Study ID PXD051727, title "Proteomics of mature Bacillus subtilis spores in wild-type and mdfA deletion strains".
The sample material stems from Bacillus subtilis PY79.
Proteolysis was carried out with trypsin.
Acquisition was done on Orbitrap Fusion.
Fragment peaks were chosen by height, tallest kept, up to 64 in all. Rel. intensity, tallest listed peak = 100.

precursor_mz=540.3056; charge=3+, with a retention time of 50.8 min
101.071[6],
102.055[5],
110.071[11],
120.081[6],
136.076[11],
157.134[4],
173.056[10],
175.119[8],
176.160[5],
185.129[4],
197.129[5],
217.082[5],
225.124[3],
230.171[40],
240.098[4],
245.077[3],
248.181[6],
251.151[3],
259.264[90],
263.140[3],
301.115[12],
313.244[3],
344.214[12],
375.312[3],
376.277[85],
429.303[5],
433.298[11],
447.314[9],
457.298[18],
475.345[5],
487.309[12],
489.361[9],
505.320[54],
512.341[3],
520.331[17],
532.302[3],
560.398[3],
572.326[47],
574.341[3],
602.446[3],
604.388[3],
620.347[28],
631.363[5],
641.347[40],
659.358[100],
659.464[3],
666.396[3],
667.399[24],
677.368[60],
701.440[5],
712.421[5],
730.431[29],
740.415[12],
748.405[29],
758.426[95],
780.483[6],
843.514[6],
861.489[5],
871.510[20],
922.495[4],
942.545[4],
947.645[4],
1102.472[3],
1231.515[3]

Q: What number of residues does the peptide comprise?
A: Its length is 11 residues.

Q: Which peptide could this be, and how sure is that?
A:
- [TMT6plex]-NLN[Deamidated]SVLAGN[Deamidated]EK[TMT6plex] (prob. 99%)

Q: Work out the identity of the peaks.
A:
  102.055 Imm-E
  157.134 int. LA-CO
  173.056 int. GN[Deamidated]
  185.129 int. LA
  217.082 int. N[Deamidated]E-CO
  230.171 tag ion
  245.077 int. N[Deamidated]E
  344.214 b1
  376.277 y1
  429.303 a2
  457.298 b2
  487.309 y2-H2O
  505.320 y2
  572.326 b3
  620.347 y3
  631.363 a4
  641.347 b4-H2O
  659.358 b4
  677.368 y4
  730.431 a5
  740.415 b5-H2O
  748.405 y5
  758.426 b5
  843.514 a6
  861.489 y6
  871.510 b6
  942.545 b7

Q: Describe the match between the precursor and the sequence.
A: Computed m/z 540.3066, giving -1.8 ppm error.

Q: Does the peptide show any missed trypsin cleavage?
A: Missed sites: 0.

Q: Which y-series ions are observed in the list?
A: y1, y2, y3, y4, y5 and y6.